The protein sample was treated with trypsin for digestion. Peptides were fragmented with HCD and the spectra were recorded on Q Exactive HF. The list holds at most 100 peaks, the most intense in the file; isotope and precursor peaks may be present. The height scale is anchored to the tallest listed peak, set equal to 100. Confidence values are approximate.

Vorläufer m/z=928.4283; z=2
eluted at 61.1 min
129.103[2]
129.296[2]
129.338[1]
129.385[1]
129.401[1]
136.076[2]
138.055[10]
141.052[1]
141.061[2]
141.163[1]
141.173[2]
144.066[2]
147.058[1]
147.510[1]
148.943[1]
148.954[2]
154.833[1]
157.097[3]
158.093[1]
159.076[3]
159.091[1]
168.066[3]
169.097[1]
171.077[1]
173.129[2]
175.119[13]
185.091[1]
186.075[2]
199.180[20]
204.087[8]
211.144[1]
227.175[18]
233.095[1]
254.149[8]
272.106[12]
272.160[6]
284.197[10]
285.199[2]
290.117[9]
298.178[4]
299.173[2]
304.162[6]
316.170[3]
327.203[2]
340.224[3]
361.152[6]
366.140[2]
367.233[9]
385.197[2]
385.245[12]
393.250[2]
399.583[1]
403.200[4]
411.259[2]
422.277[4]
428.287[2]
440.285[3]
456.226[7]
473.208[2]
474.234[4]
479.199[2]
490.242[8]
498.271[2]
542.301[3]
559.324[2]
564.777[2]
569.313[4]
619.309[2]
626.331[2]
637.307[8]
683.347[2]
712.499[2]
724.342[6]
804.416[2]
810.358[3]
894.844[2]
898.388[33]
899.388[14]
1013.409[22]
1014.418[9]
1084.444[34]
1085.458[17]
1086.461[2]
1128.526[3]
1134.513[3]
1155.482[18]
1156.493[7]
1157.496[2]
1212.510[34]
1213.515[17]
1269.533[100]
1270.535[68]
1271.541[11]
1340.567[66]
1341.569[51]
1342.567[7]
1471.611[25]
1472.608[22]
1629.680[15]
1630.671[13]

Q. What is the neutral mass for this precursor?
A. The calculation (m/z − 1.00728) × 2 returns 1854.842 Da.

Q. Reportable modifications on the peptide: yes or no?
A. Yes, the peptide bears propionamide on C12.

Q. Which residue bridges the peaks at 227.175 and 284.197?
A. Measured gap 57.022 versus residue mass 57.021: a match to glycine (G).

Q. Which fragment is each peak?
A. y1 (175.12) | y2 (304.16) | y3 (490.24) | y4 (637.31) | y5 (724.34) | y6 (898.39) | y7 (1013.41) | y8 (1084.44) | y9 (1155.48) | y10 (1212.51) | y11 (1269.53) | y12 (1340.57) | y13 (1471.61) | y15 (1629.68) | b2 (227.18) | b3 (284.20) | b4 (385.25) | y1-NH3 (158.09) | b4-H2O (367.23) | b5-H2O (498.27) | b6-H2O (569.31) | b7-H2O (626.33) | a2 (199.18) | internal-GT (159.08) | internal-TM (233.10) | internal-LGT-H2O (254.15) | internal-GTM-H2O (272.11) | internal-LGT (272.16) | internal-GTM (290.12) | internal-GTMA (361.15) | internal-LGTM (403.20) | immonium W (159.09) | b3 M+1 (285.20) | y6 M+1 (899.39) | y7 M+1 (1014.42) | y9 M+1 (1156.49) | y9 M+2 (1157.50) | y10 M+1 (1213.52) | y11 M+1 (1270.54) | y11 M+2 (1271.54) | y12 M+1 (1341.57) | y12 M+2 (1342.57) | y13 M+1 (1472.61) | y15 M+1 (1630.67)

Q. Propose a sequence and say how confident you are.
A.
1. LLGTMAGGAADC[Propionamide]SFWER (0.99)

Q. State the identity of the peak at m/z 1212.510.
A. For m/z 1212.510, the assignment is y10: the last 10 residues (GAADCSFWER), charge 1+.

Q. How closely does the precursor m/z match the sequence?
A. Error in ppm: +1.5 (calculated m/z 928.4269).

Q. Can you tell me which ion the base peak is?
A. That's y11 at m/z 1269.533, in other words the last 11 residues (GGAADCSFWER), charge 1+.

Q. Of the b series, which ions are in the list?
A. b2, b3 and b4.